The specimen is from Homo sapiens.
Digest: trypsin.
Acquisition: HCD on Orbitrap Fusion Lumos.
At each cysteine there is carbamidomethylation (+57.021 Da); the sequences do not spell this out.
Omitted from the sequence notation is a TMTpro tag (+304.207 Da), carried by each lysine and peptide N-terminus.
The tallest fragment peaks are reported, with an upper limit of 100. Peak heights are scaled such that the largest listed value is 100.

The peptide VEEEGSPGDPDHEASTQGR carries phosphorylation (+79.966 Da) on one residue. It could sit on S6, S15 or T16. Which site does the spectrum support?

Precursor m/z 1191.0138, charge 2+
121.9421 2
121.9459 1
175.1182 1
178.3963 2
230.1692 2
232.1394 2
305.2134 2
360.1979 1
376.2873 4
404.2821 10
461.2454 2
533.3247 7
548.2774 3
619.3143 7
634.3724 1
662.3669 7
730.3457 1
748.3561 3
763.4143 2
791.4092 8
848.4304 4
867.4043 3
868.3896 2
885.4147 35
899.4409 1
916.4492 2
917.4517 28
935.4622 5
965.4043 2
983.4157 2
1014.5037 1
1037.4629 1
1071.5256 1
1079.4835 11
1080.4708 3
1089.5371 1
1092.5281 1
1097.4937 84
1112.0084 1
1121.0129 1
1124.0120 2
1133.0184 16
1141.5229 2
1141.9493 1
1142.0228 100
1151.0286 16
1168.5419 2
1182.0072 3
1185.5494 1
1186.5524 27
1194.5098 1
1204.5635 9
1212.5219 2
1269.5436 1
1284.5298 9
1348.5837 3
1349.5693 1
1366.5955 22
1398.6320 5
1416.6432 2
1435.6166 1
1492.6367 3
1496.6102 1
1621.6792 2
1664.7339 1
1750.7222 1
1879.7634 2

Evidence: y8 at 885.4147, y10 at 1097.4937 and y13 at 1366.5955. Fits S6. Does not fit S15. y8 at 885.4147, y10 at 1097.4937 and y13 at 1366.5955 will fit S6 but will not fit T16. VEEEGS[+79.9663]PGDPDHEASTQGR, with S6 as the site.

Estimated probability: 0.99
Peak labels:
y1 175.1182
y2 232.1394
y3 360.1979
y4 461.2454
y5 548.2774
y6 619.3143
y7 748.3561
y8 885.4147
y10 1097.4937
y11 1212.5219
y12 1269.5436
y13 1366.5955
b1 404.2821
b2 533.3247
b3 662.3669
b4 791.4092
b5 848.4304
b9 1284.5298
b11 1496.6102
y7-H2O 730.3457
y8-H2O 867.4043
y8-NH3 868.3896
y9-NH3 983.4157
y10-H2O 1079.4835
y10-NH3 1080.4708
y11-H2O 1194.5098
y13-H2O 1348.5837
y13-NH3 1349.5693
y14-H3PO4 1435.6166
y15-H3PO4 1492.6367
y16-H3PO4 1621.6792
y17-H3PO4 1750.7222
y18-H3PO4 1879.7634
b6-H3PO4 917.4517
b7-H3PO4 1014.5037
b8-H3PO4 1071.5256
b9-H3PO4 1186.5524
b11-H3PO4 1398.6320
b13-H3PO4 1664.7339
a1 376.2873
a3 634.3724
a4 763.4143
parent-H3PO4 2+ 1142.0228
parent-H2O 2+ 1182.0072
intact tag 305.2134